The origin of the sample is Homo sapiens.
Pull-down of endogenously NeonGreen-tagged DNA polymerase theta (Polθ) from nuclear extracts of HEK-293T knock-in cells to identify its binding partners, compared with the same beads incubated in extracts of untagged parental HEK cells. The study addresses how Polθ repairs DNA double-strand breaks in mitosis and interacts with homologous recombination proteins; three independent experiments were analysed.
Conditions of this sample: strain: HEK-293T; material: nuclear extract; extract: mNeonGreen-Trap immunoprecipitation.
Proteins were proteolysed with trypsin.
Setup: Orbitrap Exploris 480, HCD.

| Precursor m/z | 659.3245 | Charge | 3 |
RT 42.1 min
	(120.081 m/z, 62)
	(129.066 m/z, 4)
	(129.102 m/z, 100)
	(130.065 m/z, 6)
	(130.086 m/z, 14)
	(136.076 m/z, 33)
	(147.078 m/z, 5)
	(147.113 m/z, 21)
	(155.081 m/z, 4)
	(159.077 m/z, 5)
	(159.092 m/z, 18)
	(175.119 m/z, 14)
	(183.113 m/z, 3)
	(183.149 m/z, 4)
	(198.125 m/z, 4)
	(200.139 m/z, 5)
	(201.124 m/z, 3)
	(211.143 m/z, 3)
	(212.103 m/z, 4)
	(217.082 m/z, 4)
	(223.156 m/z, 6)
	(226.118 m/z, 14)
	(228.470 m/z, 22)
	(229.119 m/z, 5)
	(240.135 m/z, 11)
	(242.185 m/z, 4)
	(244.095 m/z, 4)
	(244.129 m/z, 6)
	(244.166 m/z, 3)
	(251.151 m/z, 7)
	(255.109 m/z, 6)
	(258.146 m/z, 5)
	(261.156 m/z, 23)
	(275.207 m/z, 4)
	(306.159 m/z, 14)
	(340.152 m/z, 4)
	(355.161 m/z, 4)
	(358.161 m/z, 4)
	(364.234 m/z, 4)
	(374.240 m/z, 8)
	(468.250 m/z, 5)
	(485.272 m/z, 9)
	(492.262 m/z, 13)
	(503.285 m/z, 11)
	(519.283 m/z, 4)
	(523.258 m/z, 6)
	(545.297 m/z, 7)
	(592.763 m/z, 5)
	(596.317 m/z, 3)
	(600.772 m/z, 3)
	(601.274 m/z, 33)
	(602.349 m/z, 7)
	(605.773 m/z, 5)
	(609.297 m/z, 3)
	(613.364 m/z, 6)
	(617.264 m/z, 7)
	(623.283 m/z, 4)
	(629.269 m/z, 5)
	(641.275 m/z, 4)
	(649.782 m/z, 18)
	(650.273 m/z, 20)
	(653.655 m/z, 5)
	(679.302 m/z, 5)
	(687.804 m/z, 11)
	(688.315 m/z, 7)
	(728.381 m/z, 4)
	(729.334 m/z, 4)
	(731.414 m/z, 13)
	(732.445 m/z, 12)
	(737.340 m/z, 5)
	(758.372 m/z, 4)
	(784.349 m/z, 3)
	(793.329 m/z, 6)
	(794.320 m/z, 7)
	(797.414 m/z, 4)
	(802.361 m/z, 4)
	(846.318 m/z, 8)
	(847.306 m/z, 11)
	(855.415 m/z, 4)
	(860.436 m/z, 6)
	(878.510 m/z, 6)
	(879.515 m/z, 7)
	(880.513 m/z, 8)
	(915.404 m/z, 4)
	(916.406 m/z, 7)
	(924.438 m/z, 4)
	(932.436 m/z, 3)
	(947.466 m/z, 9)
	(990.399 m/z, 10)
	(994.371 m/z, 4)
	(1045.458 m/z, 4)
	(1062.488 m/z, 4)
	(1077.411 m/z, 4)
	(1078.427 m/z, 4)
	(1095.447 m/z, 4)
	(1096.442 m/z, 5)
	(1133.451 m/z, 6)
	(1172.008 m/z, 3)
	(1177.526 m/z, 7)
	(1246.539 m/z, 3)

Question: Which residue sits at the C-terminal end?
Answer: It is lysine (K).

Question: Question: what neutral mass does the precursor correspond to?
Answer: That works out to 1974.952 Da: (m/z − 1.00728) × 3.

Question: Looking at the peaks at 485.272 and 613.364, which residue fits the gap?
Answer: Gap of 128.092 observed, consistent with residue mass 128.095 for lysine (K).

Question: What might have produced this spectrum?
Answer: KENLKWDDSEEVEINK (prob. 99%)

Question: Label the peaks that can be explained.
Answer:
mz,ion
129.102,y1-H2O+
130.086,y1-NH3+
147.113,y1+
159.092,immonium W
240.135,b2-H2O+
244.129,y2-NH3+
258.146,b2+
261.156,y2+
340.152,internal-EEV-H2O
355.161,b3-NH3+
358.161,internal-EEV
374.240,y3+
468.250,b4-NH3+
485.272,b4+
503.285,y4+
602.349,y5+
613.364,b5+
623.283,b10++
653.655,prec-NH3+++
679.302,b11-NH3++
687.804,b11++
737.340,b12++
860.436,y7+
924.438,y15++
947.466,y8+
1045.458,y9-NH3+
1062.488,y9+
1177.526,y10+

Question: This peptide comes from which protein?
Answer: Zinc finger and SCAN domain-containing protein 32 (ZSCAN32, Q9NX65), residues 421 to 436.

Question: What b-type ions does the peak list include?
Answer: b2, b4, b5, b10, b11 and b12.

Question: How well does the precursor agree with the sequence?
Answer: By calculation the m/z is 659.3251, which means an error of -0.9 ppm.